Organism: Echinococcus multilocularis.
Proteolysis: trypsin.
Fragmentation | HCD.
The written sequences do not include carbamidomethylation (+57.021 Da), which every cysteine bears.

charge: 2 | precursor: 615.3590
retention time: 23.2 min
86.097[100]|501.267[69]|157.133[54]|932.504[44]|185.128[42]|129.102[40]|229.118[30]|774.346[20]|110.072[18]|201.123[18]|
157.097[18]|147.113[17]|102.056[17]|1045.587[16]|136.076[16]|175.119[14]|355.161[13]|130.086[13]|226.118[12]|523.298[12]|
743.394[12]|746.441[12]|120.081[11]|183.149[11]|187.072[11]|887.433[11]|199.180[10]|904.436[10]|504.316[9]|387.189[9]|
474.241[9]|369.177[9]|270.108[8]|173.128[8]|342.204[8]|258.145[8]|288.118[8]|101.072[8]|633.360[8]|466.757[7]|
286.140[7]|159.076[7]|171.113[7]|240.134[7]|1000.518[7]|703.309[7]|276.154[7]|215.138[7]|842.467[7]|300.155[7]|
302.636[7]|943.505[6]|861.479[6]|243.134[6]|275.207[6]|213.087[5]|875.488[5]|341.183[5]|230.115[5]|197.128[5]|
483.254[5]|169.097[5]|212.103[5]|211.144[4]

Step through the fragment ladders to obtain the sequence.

The 2+ precursor at m/z 615.3590 corresponds to a neutral mass of 1228.703 Da.

The y series is read from the C-terminus and starts from water plus a proton (19.018):
y1 147.113: +128.095 = K
y2 275.207: +128.094 = K
y4 504.316: +229.109 = perhaps Q + T (order unknown)
y5 633.360: +129.044 = E
y6 746.441: +113.081 = L/I
y7 875.488: +129.047 = E
y8 932.504: +57.016 = G
y9 1045.587: +113.083 = L/I
From: last y ion; to: whole peptide (MH+); difference: 184.12 = perhaps A + L/I (order unknown)

So far the sequence reads [gap 184.12]LGELE[gap 229.109]KK, with masses in place of the unread parts. L stands for leucine or isoleucine, which have the same mass.

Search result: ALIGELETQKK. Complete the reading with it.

The gap of 184.12 is AL, calculated 184.121.
The gap of 229.109 is TQ, calculated 229.106.
Its calculated mass is 1228.703 Da, and the precursor gives 1228.703.

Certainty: confident
Fragment assignments: 147.113 = y1 +K; 275.207 = y2 +K; 504.316 = y4 +TQ; 633.360 = y5 +E; 746.441 = y6 +L; 875.488 = y7 +E; 932.504 = y8 +G; 466.757 = y8++; 1045.587 = y9 +I; 523.298 = y9++; 185.128 = b2 +AL; 129.102 = y1-H2O; 130.086 = y1-NH3; 157.133 = a2; 300.155 = internal IGE; 86.097 = Imm-L/I; 101.072 = Imm-Q; 102.056 = Imm-E